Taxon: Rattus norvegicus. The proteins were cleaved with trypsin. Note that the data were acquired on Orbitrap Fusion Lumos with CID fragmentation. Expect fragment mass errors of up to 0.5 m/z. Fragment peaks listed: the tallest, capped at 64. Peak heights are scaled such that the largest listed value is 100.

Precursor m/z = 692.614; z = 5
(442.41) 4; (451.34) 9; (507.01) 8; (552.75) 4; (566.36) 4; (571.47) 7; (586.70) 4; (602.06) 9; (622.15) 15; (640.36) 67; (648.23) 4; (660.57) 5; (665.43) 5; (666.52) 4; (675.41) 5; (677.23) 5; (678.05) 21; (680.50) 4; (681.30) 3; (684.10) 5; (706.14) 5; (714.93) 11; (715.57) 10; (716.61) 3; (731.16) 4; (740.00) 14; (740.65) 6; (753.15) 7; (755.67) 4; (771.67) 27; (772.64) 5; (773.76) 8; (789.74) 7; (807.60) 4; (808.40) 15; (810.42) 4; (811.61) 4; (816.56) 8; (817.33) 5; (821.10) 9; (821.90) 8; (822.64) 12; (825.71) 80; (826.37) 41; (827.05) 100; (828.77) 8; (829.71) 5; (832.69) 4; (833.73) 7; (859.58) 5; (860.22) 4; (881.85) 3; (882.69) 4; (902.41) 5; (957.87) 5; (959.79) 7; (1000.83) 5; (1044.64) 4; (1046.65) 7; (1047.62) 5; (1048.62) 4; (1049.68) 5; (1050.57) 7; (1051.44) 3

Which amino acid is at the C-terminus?
That is lysine (K).

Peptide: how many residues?
Length: 19 residues.

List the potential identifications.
{"(+304.21)-QRPEVIK(+304.21)PVFDLGETEEK(+304.21)K(+304.21)": "almost certain"}

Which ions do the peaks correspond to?
m/z 451.34: y1
m/z 602.06: b10+++ or y10+++
m/z 622.15: y5++
m/z 640.36: b11+++
m/z 678.05: b12+++
m/z 714.93: y7++
m/z 740.00: b14+++
m/z 771.67: y8++
m/z 828.77: b9++

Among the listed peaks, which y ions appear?
y1, y5, y7 and y8.

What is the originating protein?
MAP kinase-activating death domain protein (Madd, A0A0G2KA27), residues 1137 to 1155.

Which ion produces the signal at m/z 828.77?
The identity of the m/z 828.77 peak is b9++: the first 9 residues (QRPEVIKPV), charge 2+.

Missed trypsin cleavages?
Yes, 1: after K18.